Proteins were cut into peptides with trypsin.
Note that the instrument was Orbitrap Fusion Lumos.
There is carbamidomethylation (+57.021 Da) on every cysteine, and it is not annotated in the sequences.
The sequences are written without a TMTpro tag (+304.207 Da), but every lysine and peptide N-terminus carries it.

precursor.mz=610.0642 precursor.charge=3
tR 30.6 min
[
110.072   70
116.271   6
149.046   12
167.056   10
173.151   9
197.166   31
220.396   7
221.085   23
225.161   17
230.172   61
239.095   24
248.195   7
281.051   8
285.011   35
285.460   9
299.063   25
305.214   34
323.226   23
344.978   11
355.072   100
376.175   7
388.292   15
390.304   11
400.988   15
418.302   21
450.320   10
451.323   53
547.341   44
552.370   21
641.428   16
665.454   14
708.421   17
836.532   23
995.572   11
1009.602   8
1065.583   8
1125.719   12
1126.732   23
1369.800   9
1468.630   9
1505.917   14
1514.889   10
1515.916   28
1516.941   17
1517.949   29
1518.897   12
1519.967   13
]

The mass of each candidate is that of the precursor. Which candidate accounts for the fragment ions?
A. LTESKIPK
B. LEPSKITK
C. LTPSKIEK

Answer: B
The matched b and y ions number 2 for A, 6 for B and 2 for C.

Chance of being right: 99%
Peak annotations:
| m/z | ion |
|---|---|
| 451.32 | y1 |
| 552.37 | y2 |
| 665.45 | y3 |
| 641.43 | y6^2+ |
| 418.30 | b1 |
| 547.34 | b2 |
| 390.30 | a1 |
| 305.21 | tag ion |